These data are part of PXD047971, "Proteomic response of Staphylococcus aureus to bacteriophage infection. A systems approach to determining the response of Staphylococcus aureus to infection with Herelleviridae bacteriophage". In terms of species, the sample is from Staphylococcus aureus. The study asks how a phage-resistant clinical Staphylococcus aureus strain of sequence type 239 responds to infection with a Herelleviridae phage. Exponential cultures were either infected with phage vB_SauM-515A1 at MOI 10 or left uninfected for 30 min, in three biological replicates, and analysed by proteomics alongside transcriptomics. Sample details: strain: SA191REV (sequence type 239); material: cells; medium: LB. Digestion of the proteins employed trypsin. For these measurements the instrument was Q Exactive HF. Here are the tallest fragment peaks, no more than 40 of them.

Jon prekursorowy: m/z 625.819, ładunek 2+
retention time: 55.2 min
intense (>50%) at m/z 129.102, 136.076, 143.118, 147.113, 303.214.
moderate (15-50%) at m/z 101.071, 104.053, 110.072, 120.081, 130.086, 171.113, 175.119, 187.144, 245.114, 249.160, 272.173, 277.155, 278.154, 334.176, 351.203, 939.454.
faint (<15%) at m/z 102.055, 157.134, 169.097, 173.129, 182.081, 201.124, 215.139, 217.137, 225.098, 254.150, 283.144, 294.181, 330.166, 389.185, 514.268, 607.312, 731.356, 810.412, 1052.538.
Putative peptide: KGEDTISLEMK, probability 90%
Elemental formula: C52H91N13O20S
Monoisotopic mass: 1249.6224 Da
Matched intensity: 30%
Cleavages seen: 4 of 10
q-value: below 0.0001
Order taken from the database: K1-I6, L8-E9
Peak labels: y1 (147.11), y2 (278.15), y5 (607.31), b7 (731.36), y1-H2O (129.10), y1-NH3 (130.09), y3-H2O (389.19), b2-NH3 (169.10), immonium E (102.06), immonium M (104.05)